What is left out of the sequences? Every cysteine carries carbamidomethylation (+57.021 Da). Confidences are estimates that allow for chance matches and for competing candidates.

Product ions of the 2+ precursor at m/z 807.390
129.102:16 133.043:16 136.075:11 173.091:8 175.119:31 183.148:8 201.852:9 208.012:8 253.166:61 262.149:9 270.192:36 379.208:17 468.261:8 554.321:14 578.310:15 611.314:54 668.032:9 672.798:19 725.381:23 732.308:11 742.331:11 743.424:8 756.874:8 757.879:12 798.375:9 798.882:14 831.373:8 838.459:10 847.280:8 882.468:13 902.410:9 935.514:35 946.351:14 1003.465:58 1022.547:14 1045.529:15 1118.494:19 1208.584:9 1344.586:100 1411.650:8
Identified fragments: [(133.043, "imm(C(cam))"), (136.075, "imm(Y)"), (173.091, "internal-TA"), (175.119, "y1"), (253.166, "b2-NH3"), (270.192, "b2"), (611.314, "b5"), (672.798, "y11++"), (732.308, "y5"), (742.331, "y12-NH3++"), (798.375, "p-H2O++"), (798.882, "p-NH3++"), (831.373, "y6"), (882.468, "b8"), (902.410, "y7"), (1003.465, "y8"), (1045.529, "b9"), (1118.494, "y9"), (1208.584, "b10"), (1344.586, "y11")]
Putative IDs:
- LRPEDTAVYYCAR (99%)
Explained intensity: 67%
Backbone bonds with an ion: 9 of 12
Protein: Immunoglobulin gamma-1 heavy chain (P0DOX5)
Protein positions: 86-98
Observed mass: 1612.765 Da
Termini: one end was not made by the enzyme
Residues the ladder does not order: L1-R2, P3-E4, C11-A12

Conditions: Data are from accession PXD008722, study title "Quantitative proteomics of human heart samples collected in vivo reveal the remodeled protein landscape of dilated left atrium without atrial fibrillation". This sample is of Homo sapiens origin. Sample conditions: material: right atrium biopsy; clinical group: mitral valve regurgitation; fraction: 1. Peptides were generated by digestion with trypsin. These are HCD spectra acquired on Q Exactive.